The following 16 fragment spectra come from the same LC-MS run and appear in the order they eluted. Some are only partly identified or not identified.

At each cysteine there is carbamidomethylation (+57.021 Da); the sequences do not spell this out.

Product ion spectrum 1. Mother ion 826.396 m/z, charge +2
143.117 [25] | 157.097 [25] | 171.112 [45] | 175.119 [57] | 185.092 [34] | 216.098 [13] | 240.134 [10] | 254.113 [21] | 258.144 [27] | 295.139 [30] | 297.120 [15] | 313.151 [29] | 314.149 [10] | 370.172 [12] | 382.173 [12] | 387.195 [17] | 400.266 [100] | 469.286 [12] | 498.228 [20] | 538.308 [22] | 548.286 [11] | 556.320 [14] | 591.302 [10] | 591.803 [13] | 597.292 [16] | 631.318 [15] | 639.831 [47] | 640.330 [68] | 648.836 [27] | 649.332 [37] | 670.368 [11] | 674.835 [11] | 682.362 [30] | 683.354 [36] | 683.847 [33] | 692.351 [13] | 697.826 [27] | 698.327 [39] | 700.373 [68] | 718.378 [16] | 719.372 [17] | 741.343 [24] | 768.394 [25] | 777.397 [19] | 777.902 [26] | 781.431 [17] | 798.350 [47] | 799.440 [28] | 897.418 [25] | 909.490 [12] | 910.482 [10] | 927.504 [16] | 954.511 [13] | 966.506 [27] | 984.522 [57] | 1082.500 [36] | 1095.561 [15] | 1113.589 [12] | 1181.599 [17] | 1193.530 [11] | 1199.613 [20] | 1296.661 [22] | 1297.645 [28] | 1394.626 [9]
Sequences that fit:
  VASPSQGQVGSSS(+79.97)PKR, fairly high
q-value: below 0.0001 | Source protein: Plakophilin-4 (Pkp4, Q68FH0) | Position in protein: 324-339 | Neutral mass: 1650.777 Da
Fragment ions: 400.266 (y(3)), 700.373 (y(7)-H3PO4), 175.119 (y(1)), 984.522 (y(10)-H3PO4), 798.350 (y(7)), 171.112 (b(2)), 698.327 (y(13)++ 13C), 649.332 (y(13)-H3PO4++ 13C), 1082.500 (y(10)), 185.092 (SP internal), 295.139 (PSQ-H2O internal), 313.151 (PSQ internal), 799.440 (y(8)-H3PO4), 697.826 (y(13)++), 648.836 (y(13)-H3PO4++), 258.144 (b(3)), 777.902 (p-H3PO4++ 13C), 143.117 (a(2)), 157.097 (VG internal), 897.418 (y(8)), 1296.661 (y(13)-H3PO4), 1199.613 (y(12)-H3PO4), 498.228 (PSQGQ internal), 777.397 (p-H3PO4++), 927.504 (y(9)-H3PO4), 556.320 (y(5)-H3PO4), 692.351 (y(14)-H3PO4++), 216.098 (SQ internal), 370.172 (PSQG internal), 469.286 (y(4)-H3PO4), 1193.530 (y(11)-NH3), 240.134 (b(3)-H2O)

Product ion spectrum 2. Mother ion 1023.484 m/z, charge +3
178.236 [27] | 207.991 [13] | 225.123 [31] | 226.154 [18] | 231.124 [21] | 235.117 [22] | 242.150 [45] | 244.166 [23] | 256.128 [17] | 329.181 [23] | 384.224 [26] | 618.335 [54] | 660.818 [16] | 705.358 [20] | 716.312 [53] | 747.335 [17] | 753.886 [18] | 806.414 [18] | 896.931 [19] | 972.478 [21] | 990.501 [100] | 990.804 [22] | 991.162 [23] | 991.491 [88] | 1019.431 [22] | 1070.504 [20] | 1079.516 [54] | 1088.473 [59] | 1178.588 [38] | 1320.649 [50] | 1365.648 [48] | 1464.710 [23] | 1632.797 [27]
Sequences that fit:
  LQSGETAKEEKHPASAQSTPSSTPHAS(+79.97)PK, fairly high
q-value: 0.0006 | Neutral mass: 3067.430 Da
Fragment ions: 990.501 (y(10)-H3PO4), 1088.473 (y(10)), 618.335 (y(6)-H3PO4), 716.312 (y(6)), 1320.649 (b(12)-H2O), 242.150 (b(2)), 1178.588 (y(12)-H3PO4), 225.123 (b(2)-NH3), 1632.797 (y(17)-H3PO4), 384.224 (y(4)-H3PO4), 1464.710 (y(15)-H3PO4), 329.181 (b(3)), 244.166 (y(2)), 235.117 (HP internal), 896.931 (b(17)++), 226.154 (y(2)-H2O), 806.414 (y(8)-H3PO4), 753.886 (b(14)++), 256.128 (PAS internal)

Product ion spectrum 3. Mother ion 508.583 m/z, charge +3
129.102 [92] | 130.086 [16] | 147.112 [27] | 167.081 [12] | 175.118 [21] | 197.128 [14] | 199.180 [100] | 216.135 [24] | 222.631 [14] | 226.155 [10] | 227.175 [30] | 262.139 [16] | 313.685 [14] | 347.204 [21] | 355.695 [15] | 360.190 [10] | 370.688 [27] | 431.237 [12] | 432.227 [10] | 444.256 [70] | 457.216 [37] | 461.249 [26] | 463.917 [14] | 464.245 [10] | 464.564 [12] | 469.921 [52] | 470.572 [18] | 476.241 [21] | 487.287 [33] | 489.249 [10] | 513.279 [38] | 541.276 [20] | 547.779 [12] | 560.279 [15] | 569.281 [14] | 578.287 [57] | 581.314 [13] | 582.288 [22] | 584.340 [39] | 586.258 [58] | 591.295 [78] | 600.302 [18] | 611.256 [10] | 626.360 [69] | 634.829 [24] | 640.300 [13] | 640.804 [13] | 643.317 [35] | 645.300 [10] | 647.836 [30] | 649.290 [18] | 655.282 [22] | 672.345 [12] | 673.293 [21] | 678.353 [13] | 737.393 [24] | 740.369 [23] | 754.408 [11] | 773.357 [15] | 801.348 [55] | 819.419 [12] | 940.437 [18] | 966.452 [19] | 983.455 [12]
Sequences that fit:
  LLSKDDTS(+79.97)PPKDK, fairly high
  LLSKDDT(+79.97)SPPKDK, very low
The doubt is over which residue is modified.
Source protein: Rho GTPase-activating protein 21 (Arhgap21, Q6DFV3) | Position in protein: 1102-1114 | Neutral mass: 1522.727 Da
Fragment ions (best match): 199.180 (a(2)), 129.102 (y(1)-H2O), 584.340 (y(5)), 487.287 (y(4)), 227.175 (b(2)), 147.112 (y(1)), 649.290 (y(11)++), 600.302 (y(11)-H3PO4++), 262.139 (y(2)), 130.086 (y(1)-NH3), 754.408 (y(7)-H3PO4)

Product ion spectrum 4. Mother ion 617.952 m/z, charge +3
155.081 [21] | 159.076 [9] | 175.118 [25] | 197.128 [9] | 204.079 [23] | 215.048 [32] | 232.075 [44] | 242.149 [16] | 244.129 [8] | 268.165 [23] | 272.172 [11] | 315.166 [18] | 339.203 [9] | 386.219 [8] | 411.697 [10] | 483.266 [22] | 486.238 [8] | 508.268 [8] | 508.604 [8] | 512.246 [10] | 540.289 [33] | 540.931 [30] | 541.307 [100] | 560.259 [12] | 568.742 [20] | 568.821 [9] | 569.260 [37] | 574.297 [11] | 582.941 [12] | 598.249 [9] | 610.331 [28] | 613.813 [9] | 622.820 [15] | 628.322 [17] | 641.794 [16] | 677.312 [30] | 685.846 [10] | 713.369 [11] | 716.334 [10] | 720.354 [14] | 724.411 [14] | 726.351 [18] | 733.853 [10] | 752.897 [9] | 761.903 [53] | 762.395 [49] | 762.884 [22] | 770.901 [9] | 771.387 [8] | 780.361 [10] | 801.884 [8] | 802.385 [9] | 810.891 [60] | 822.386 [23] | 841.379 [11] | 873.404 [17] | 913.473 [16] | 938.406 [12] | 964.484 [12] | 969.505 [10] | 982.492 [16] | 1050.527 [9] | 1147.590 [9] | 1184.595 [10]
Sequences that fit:
  ACPGLAGSASGSKS(+79.97)PPATR, fairly high
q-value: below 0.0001 | Source protein: Protein capicua homolog (Cic, Q924A2) | Position in protein: 7-25 | Neutral mass: 1850.834 Da
Fragment ions: 541.307 (y(5)), 810.891 (y(17)++), 761.903 (y(17)-H3PO4++), 232.075 (b(2)), 677.312 (y(14)++), 540.931 (y(17)+++), 610.331 (y(6)-H3PO4), 175.118 (y(1)), 204.079 (a(2)), 268.165 (PGL internal), 628.322 (y(14)-H3PO4++), 242.149 (GLA internal), 641.794 (y(13)++), 713.369 (y(16)-H3PO4++), 969.505 (y(10)-H3PO4), 1184.595 (y(13)-H3PO4), 733.853 (y(15)++), 339.203 (PGLA internal), 802.385 (y(17)-NH3++), 801.884 (y(17)-H2O++)

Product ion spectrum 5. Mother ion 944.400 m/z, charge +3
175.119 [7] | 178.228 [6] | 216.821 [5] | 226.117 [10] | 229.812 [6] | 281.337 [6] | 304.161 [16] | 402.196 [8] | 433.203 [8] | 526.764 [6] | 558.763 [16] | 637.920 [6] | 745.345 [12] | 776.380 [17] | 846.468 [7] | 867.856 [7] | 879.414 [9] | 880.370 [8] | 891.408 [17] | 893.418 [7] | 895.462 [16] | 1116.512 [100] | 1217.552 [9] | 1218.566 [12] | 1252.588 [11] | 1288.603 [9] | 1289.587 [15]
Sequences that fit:
  KSADAGSQKDS(+79.97)DDSAATPQDETIEER, low
  KSADAGSQKDSDDS(+79.97)AATPQDETIEER, very low
  KSADAGS(+79.97)QKDSDDSAATPQDETIEER, very low
  KSADAGSQKDSDDSAAT(+79.97)PQDETIEER, very low
The doubt is over which residue is modified.
Source protein: Triple functional domain protein (Trio, Q0KL02) | Position in protein: 1808-1833 | Neutral mass: 2830.178 Da
Fragment ions (best match): 1116.512 (y(9)), 776.380 (y(6)), 891.408 (y(7)), 304.161 (y(2)), 558.763 (y(9)++), 745.345 (b(8)), 226.117 (PQ internal), 1288.603 (y(11)), 1217.552 (y(10)), 433.203 (y(3)), 402.196 (b(4)), 175.119 (y(1))

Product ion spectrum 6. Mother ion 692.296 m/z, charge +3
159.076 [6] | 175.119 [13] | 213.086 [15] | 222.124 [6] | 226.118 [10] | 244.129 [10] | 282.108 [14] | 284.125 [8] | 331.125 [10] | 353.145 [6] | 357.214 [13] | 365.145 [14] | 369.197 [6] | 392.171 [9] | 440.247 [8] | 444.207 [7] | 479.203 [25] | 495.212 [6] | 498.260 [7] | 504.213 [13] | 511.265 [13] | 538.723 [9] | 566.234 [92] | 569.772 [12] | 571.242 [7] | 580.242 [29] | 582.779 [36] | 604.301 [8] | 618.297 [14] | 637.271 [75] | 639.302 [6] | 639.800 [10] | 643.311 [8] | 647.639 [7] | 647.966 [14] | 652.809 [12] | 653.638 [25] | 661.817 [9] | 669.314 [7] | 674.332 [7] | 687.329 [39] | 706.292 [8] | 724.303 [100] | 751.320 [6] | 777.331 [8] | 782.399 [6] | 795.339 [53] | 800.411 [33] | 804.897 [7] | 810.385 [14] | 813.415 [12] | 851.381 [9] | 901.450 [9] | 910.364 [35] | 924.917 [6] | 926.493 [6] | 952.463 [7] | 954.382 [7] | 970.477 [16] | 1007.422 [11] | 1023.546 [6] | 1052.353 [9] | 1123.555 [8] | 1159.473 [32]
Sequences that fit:
  KDLTGGDLTS(+79.97)PDASASSCGR, fairly high
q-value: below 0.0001 | Source protein: Neurabin-1 (Ppp1r9a, H3BJD6) | Position in protein: 363-382 | Neutral mass: 2073.866 Da
Fragment ions: 724.303 (y(7)), 566.234 (y(5)), 637.271 (y(6)), 795.339 (y(8)), 687.329 (b(7)), 910.364 (y(9)), 800.411 (b(8)), 479.203 (y(4)), 970.477 (b(10)-H3PO4), 213.086 (PD internal), 175.119 (y(1)), 504.213 (y(10)++), 357.214 (b(3)), 1007.422 (y(10)), 244.129 (b(2)), 226.118 (b(2)-H2O), 331.125 (TGGD internal), 392.171 (y(3)), 538.723 (y(11)-H3PO4++), 777.331 (y(8)-H2O), 440.247 (b(4)-H2O), 706.292 (y(7)-H2O), 284.125 (PDA internal), 498.260 (b(5)-NH3), 669.314 (b(7)-H2O), 782.399 (b(8)-H2O), 495.212 (y(10)-H2O++), 159.076 (TG internal)

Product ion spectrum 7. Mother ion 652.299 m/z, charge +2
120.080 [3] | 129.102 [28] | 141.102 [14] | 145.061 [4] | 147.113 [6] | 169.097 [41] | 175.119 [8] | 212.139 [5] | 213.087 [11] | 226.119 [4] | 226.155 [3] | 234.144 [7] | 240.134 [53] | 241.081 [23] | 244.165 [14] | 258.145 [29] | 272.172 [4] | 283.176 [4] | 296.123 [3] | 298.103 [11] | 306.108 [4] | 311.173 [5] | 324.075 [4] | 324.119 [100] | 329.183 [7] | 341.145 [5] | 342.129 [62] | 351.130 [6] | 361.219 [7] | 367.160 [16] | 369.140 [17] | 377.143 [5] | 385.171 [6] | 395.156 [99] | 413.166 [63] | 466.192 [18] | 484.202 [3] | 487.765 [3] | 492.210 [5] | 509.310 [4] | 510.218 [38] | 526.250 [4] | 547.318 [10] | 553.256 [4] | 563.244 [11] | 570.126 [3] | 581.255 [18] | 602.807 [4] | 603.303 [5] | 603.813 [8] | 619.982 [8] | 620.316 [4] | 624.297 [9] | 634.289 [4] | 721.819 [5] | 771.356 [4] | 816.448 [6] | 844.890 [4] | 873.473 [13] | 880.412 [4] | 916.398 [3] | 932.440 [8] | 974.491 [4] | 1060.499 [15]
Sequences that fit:
  SGSTGS(+79.97)SLSVSVR, low
  SGSTGSS(+79.97)LSVSVR, very low
The doubt is over which residue is modified.
Source protein: Brefeldin A-inhibited guanine nucleotide-exchange protein 3 (Arfgef3, Q3UGY8) | Position in protein: 2088-2100 | Neutral mass: 1302.583 Da
Fragment ions (best match): 873.473 (y(9)-H3PO4), 547.318 (y(5)), 175.119 (y(1)), 932.440 (b(11)-H3PO4), 361.219 (y(3)), 816.448 (y(8)-H3PO4), 603.303 (p-H3PO4++), 145.061 (b(2)), 487.765 (y(10)-H3PO4++)

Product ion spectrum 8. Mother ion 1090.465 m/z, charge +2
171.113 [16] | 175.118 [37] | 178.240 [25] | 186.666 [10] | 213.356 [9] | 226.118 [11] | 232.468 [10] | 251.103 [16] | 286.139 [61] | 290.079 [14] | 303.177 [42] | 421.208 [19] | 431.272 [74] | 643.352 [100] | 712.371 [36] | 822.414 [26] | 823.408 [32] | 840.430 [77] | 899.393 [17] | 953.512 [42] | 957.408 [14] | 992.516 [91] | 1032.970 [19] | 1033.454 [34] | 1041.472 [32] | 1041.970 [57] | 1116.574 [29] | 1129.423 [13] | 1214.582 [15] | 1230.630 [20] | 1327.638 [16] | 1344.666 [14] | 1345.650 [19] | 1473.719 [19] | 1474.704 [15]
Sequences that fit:
  VADYCENNYIQS(+79.97)PDKQR, high
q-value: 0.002 | Source protein: Abl interactor 2 (Abi2, P62484) | Position in protein: 29-45 | Neutral mass: 2178.915 Da
Fragment ions: 643.352 (y(5)), 840.430 (y(7)-H3PO4), 431.272 (y(3)), 286.139 (b(3)), 1041.970 (p-H3PO4++ 13C), 953.512 (y(8)-H3PO4), 303.177 (y(2)), 175.118 (y(1)), 712.371 (y(6)-H3PO4), 1041.472 (p-H3PO4++), 1116.574 (y(9)-H3PO4), 1230.630 (y(10)-H3PO4), 1473.719 (y(12)-H3PO4), 171.113 (b(2)), 1344.666 (y(11)-H3PO4), 290.079 (CE internal), 1129.423 (b(9))

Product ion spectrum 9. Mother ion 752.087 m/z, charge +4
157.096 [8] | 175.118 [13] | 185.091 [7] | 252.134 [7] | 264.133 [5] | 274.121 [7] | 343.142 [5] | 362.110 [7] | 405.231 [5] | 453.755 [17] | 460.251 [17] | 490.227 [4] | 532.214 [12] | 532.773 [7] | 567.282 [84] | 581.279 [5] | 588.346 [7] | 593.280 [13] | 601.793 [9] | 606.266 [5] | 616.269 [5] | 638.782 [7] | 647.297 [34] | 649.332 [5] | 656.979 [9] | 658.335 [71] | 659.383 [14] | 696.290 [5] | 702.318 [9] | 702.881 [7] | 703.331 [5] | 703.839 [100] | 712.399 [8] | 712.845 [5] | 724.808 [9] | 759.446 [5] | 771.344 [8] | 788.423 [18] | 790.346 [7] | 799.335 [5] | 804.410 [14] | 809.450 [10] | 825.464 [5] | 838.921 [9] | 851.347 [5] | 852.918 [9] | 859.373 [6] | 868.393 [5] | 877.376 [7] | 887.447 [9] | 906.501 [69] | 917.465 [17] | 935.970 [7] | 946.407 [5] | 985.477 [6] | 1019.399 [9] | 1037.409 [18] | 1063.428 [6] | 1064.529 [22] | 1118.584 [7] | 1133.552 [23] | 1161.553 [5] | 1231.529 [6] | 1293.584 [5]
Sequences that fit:
  SPPGHGAADSCPPS(+79.97)PPSAHPDPPPPTELR, fairly high
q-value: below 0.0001 | Source protein: Isoform 8 of Band 4.1-like protein 3 (Epb41l3, Q9WV92-8) | Position in protein: 511-539 | Neutral mass: 3004.319 Da
Fragment ions: 906.501 (y(8)), 1037.409 (b(11)), 453.755 (y(8)++), 804.410 (y(15)++), 175.118 (y(1)), 809.450 (y(7)), 838.921 (y(16)-H3PO4++), 1019.399 (b(11)-H2O), 887.447 (y(17)-H3PO4++), 656.979 (y(18)+++), 157.096 (a(2)), 712.399 (y(6)), 185.091 (b(2)), 252.134 (PPG internal), 362.110 (PPS(+79.97) internal), 935.970 (y(18)-H3PO4++), 1118.584 (y(10)), 877.376 (b(10)), 790.346 (b(9)), 859.373 (b(10)-H2O), 1231.529 (b(13)), 616.269 (b(13)++), 264.133 (b(3)-H2O), 405.231 (y(7)++)

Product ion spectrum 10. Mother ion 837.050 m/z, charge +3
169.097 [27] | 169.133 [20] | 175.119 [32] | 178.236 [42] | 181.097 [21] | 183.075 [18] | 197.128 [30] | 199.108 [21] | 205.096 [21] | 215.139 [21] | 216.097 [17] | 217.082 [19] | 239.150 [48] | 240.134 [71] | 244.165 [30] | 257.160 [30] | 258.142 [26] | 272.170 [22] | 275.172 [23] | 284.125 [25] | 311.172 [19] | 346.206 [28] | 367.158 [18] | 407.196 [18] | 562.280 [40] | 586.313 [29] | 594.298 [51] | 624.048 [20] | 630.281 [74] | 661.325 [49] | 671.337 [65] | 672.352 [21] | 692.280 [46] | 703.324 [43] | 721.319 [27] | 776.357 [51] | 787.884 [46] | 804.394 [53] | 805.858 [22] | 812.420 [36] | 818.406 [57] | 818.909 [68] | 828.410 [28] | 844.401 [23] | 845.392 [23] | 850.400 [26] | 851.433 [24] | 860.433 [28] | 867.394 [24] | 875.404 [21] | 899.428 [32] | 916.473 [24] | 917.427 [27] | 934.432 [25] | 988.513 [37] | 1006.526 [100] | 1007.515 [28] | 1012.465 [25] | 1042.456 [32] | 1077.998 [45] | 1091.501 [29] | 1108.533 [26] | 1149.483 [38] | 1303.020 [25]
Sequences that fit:
  KQAFDADPCRFS(+79.97)PPHLTDAQK, fairly high
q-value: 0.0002 | Source protein: Rho GTPase-activating protein 20 (Arhgap20, Q6IFT4) | Position in protein: 817-837 | Neutral mass: 2508.128 Da
Fragment ions: 1006.526 (y(9)), 240.134 (b(2)-NH3), 818.909 (y(14)-H3PO4++ 13C), 818.406 (y(14)-H3PO4++), 804.394 (p-H3PO4+++), 776.357 (b(7)), 661.325 (b(6)), 239.150 (b(2)-H2O), 1077.998 (y(19)-H3PO4++), 703.324 (b(12)-H3PO4++), 562.280 (y(5)), 988.513 (y(9)-H2O), 812.420 (y(7)), 257.160 (b(2)), 346.206 (y(3)), 258.142 (y(2)-NH3), 867.394 (y(14)++), 275.172 (y(2)), 311.172 (b(3)-NH3)

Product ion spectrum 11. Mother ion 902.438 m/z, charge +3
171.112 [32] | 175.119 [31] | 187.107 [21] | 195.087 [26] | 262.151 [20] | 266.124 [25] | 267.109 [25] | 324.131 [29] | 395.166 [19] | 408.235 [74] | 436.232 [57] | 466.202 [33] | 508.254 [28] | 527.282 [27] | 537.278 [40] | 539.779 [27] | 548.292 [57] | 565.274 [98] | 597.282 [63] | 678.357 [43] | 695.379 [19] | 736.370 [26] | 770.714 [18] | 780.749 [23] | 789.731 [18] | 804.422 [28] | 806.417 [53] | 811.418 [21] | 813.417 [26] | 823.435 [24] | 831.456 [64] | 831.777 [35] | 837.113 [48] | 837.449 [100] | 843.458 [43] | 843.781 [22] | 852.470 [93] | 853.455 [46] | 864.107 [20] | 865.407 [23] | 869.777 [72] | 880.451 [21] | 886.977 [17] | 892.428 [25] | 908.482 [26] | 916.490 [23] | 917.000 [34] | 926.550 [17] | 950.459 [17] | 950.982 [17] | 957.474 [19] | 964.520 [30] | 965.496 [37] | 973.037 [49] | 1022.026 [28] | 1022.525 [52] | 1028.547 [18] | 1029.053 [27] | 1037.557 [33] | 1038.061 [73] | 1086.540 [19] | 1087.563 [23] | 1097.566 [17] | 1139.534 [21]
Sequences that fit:
  VAAGHELQPLAIVDQRPSS(+79.97)RAS(+79.97)SR, very low
  VAAGHELQPLAIVDQRPS(+79.97)SRAS(+79.97)SR, very low
  VAAGHELQPLAIVDQRPS(+79.97)S(+79.97)RASSR, very low
  VAAGHELQPLAIVDQRPSSRAS(+79.97)S(+79.97)R, very low
The doubt is over which residue is modified.
Neutral mass: 2704.292 Da
Fragment ions (best match): 565.274 (b(6)), 408.235 (a(5)), 869.777 (p-H3PO4+++), 597.282 (y(10)-H3PO4++), 436.232 (b(5)), 806.417 (b(8)), 1022.525 (y(18)-H3PO4++ 13C), 678.357 (b(7)), 537.278 (a(6)), 965.496 (y(17)-H3PO4++), 171.112 (b(2)), 175.119 (y(1)), 324.131 (GHE internal), 1022.026 (y(18)-H3PO4++), 508.254 (HELQ internal), 266.124 (AGH internal), 262.151 (y(2)), 395.166 (AGHE internal)

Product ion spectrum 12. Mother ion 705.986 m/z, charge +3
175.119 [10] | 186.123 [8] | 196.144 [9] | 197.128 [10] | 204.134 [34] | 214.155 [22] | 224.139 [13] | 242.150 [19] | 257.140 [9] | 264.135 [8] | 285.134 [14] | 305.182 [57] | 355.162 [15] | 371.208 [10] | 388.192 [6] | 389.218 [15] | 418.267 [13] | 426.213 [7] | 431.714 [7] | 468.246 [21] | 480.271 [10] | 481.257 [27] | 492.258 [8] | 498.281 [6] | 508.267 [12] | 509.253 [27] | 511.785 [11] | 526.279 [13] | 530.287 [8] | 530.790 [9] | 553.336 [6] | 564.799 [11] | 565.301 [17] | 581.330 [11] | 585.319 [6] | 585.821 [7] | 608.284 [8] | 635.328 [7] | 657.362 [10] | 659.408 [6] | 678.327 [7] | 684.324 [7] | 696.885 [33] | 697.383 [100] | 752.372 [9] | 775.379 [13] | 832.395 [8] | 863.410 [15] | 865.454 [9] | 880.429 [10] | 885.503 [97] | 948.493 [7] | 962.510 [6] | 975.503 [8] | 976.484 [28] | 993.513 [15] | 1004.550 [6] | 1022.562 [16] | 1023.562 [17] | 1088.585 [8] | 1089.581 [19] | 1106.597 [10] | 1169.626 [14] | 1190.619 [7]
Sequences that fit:
  SGLGLGAASASTS(+79.97)GSGPADSVMR, very low
  SGLGLGAASAS(+79.97)TSGSGPADSVMR, very low
  SGLGLGAASASTSGS(+79.97)GPADSVMR, very low
  SGLGLGAAS(+79.97)ASTSGSGPADSVMR, very low
The doubt is over which residue is modified.
Neutral mass: 2114.936 Da
Fragment ions (best match): 775.379 (y(7)), 175.119 (y(1)), 492.258 (y(4)), 832.395 (y(8)), 678.327 (y(6)), 388.192 (y(7)++)
Further peaks fit a co-eluting peptide: QLFHPEQLITGK, 2+, precursor 705.89. Ions: 204.134 (y(2)), 242.150 (b(2)), 305.182 (y(3)), 389.218 (b(3)), 418.267 (y(4)), 526.279 (b(4)), 659.408 (y(6)), 752.372 (b(6)), 880.429 (b(7)), 885.503 (y(8)), 993.513 (b(8)), 1022.562 (y(9)), 1106.597 (b(9)), 1169.626 (y(10))

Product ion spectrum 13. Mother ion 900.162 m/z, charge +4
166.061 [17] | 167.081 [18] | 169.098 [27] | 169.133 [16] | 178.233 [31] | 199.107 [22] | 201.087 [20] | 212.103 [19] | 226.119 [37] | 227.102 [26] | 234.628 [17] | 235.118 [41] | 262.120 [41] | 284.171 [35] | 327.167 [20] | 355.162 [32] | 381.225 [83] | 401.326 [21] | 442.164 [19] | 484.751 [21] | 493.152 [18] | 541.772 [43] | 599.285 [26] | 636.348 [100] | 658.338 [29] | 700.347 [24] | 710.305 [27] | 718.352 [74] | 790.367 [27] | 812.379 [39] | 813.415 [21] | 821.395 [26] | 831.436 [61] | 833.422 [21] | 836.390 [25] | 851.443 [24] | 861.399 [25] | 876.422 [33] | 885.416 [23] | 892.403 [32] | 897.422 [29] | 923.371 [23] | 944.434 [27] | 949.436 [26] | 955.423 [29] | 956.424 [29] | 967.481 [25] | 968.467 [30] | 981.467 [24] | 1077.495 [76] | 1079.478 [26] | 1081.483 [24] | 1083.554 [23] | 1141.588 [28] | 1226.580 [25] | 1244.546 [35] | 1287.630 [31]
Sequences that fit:
  FRTPSELHNDNFS(+79.97)LSTIAEGSHPNDDPSAPHK, low
  FRTPSELHNDNFSLS(+79.97)TIAEGSHPNDDPSAPHK, very low
  FRTPSELHNDNFSLST(+79.97)IAEGSHPNDDPSAPHK, very low
  FRTPSELHNDNFSLSTIAEGS(+79.97)HPNDDPSAPHK, very low
The doubt is over which residue is modified.
Source protein: Isoform 2 of Chondroitin sulfate proteoglycan 5 (Cspg5, Q71M36-2) | Position in protein: 463-494 | Neutral mass: 3596.619 Da
Fragment ions (best match): 636.348 (y(6)), 381.225 (y(3)), 1077.495 (y(10)), 718.352 (b(6)), 831.436 (b(7)), 541.772 (b(9)++), 284.171 (y(2)), 599.285 (b(10)++), 836.390 (y(16)++), 700.347 (b(6)-H2O), 484.751 (b(8)++)

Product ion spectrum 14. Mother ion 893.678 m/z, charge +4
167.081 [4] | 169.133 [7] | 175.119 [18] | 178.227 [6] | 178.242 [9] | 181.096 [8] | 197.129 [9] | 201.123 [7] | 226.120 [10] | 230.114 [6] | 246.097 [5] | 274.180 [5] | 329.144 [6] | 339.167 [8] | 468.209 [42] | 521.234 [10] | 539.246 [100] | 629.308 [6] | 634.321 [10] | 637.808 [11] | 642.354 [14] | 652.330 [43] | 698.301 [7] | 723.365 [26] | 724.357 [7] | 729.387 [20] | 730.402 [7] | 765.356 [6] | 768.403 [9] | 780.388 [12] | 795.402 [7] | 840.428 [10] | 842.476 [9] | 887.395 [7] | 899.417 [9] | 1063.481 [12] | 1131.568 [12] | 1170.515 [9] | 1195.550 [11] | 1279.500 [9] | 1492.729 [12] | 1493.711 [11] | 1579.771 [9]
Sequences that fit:
  SSPGLY(+79.97)TAPVQDSLQPTAVSPTYSSDISPVSPSR, very low
  SSPGLYT(+79.97)APVQDSLQPTAVSPTYSSDISPVSPSR, very low
  SS(+79.97)PGLYTAPVQDSLQPTAVSPTYSSDISPVSPSR, very low
The doubt is over which residue is modified.
Neutral mass: 3570.683 Da
Fragment ions (best match): 729.387 (y(7)), 175.119 (y(1)), 642.354 (y(6)), 1492.729 (y(14)), 1131.568 (y(11)), 842.476 (y(8)), 1579.771 (y(15)), 1279.500 (b(12)-NH3), 329.144 (b(4))

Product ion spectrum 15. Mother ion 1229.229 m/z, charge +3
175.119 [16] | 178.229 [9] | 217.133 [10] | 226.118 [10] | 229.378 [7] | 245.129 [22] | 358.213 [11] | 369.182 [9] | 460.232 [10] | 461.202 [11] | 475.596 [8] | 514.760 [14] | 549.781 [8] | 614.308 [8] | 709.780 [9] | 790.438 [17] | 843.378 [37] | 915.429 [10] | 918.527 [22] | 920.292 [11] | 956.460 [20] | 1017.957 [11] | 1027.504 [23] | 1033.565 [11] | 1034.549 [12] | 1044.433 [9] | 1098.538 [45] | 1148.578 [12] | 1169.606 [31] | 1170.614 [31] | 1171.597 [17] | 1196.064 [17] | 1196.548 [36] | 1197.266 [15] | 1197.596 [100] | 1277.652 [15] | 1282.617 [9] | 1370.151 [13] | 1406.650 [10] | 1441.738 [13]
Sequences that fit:
  IRAEEEDLAAVPFLAS(+79.97)DNEEEEDDKGSTGSLIR, fairly high
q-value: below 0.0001 | Neutral mass: 3684.665 Da
Fragment ions: 1197.596 (b(11)), 1098.538 (b(10)), 843.378 (b(7)), 1196.548 (p-H3PO4+++), 1170.614 (a(11) 13C), 1169.606 (a(11)), 1027.504 (b(9)), 245.129 (PF internal), 918.527 (y(9)), 956.460 (b(8)), 1196.064 (y(22)-H3PO4++), 790.438 (y(8)), 175.119 (y(1)), 1277.652 (y(12)), 1441.738 (b(13)), 1148.578 (y(11)), 1033.565 (y(10)), 358.213 (y(7)-H2O++), 1406.650 (y(13)), 217.133 (PF-CO internal), 549.781 (b(10)++)

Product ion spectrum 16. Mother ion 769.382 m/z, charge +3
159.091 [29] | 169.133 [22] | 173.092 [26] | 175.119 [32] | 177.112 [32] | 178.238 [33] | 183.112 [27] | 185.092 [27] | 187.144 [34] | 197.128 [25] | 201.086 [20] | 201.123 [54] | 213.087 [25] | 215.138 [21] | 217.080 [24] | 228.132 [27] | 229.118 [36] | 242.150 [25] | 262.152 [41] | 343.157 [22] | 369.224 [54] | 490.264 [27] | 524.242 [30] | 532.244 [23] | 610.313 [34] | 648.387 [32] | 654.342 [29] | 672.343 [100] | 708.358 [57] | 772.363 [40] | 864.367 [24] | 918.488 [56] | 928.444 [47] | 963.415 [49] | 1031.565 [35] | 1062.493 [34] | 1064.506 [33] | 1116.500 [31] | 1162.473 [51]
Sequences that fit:
  (-17.03)-QRS(+79.97)LEQLDELITDLVIDSR, fairly high
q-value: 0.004 | Source protein: Apical junction component 1 homolog (Ajm1, A2AJA9) | Position in protein: 574-592 | Neutral mass: 2305.124 Da
Fragment ions: 918.488 (y(8)), 1162.473 (b(9)), 262.152 (y(2)), 1031.565 (y(9)), 1064.506 (b(9)-H3PO4), 175.119 (y(1)), 490.264 (y(4))

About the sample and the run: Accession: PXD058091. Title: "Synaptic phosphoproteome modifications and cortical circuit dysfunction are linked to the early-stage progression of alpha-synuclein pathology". Taxon: Mus musculus. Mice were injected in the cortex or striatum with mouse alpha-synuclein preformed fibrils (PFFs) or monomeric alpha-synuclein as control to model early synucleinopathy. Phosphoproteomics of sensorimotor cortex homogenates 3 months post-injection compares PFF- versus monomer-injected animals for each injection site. Recorded for this sample: strain: C57; material: sensorimotor cortex homogenate; treatment: alpha-synuclein preformed fibrils; time: 3 months post-injection; extract: phosphopeptide enrichment (PolyMAC). The peptides result from digestion with trypsin. Data were collected with HCD fragmentation on Orbitrap Fusion Lumos.